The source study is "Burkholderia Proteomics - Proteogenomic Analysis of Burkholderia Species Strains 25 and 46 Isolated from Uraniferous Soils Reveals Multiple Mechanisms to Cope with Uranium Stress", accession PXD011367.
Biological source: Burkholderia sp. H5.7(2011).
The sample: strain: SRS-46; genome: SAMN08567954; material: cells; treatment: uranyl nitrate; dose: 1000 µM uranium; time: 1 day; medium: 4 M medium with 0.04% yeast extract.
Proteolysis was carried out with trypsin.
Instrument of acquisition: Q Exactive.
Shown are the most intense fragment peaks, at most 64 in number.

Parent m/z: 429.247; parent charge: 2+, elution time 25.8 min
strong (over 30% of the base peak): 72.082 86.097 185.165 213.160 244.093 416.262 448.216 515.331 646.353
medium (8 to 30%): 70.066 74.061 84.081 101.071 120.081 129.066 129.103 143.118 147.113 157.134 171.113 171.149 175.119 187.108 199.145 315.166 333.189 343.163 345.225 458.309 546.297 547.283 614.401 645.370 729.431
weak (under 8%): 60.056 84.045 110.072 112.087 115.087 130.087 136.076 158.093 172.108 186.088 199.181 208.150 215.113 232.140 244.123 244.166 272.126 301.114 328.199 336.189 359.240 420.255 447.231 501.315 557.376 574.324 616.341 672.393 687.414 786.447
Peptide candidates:
1) AGDVVQLR, high
Monoisotopic mass: 856.4767 Da | Neutral mass: 856.479 Da | Residues whose order the peaks leave open: Q6-L7
Matched peaks: Imm-V 72.082, Imm-Q-NH3 84.045, Imm-L/I 86.097, a2 101.071, Imm-R-NH3 112.087, b2 129.066, y1-NH3 158.093, int VV-CO 171.149, y1 175.119, int VV 199.145, b3 244.093, int GDV 272.126, a4 315.166, b4 343.163, y3 416.262, y4 515.331, y5 614.401, y6 729.431, y7 786.447